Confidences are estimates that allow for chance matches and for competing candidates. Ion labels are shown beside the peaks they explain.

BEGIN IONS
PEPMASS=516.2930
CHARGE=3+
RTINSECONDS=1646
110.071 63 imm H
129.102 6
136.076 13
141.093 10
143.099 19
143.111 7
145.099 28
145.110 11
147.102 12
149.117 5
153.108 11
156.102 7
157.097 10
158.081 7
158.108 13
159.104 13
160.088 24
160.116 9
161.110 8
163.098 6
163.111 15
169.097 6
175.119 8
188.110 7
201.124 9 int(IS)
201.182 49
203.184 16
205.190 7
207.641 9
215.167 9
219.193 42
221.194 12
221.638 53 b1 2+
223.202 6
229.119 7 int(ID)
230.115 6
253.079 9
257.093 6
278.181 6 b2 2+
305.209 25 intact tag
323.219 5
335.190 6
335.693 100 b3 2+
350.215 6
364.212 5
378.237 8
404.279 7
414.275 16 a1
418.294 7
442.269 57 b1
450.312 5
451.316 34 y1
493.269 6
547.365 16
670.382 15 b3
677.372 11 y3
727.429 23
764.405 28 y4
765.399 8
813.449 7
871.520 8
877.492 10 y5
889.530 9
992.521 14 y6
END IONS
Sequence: [iTRAQ8plex]-HIDISN[Ammonia-loss]EK[iTRAQ8plex] (more likely than not)
Neutral mass: 1545.857 Da

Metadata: Source species: Penaeus vannamei. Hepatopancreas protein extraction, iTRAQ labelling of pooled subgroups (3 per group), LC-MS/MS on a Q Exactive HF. Sample details: material: hepatopancreas; treatment: white spot syndrome virus infection; time: 12 h post infection. Digestion of the proteins employed trypsin. Instrument: Q Exactive HF.